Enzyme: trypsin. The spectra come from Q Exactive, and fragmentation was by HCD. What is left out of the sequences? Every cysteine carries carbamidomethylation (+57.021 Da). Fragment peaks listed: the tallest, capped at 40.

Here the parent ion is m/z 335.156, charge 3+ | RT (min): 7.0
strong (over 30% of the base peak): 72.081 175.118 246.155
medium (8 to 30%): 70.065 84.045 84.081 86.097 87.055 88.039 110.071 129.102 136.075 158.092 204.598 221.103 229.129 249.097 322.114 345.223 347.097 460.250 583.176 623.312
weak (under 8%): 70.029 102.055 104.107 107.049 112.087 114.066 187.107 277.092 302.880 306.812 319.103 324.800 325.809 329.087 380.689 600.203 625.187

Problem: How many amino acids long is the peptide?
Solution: It has 8 residues.

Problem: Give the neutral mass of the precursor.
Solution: 1002.446 Da; that is (m/z − 1.00728) times 3.

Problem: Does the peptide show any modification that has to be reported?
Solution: No.

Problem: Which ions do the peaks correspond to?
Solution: imm(V) (72.081); imm(E-H2O) (84.045); a1 (87.055); imm(D) (88.039); imm(E) (102.055); imm(H) (110.071); imm(R-NH3) (112.087); imm(Y) (136.075); y1-NH3 (158.092); y1 (175.118); y2-NH3 (229.129); y2 (246.155); y3 (345.223); y6++ (380.689); y4 (460.250); y5 (623.312)

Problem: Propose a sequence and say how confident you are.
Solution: NEHYDVAR
Confidence: 99%

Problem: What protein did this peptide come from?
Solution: ATP synthase F(1) complex catalytic subunit beta, mitochondrial (Atp5f1b, P56480), residues 415 to 422.

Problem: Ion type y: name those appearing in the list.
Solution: y1, y2, y3, y4, y5 and y6.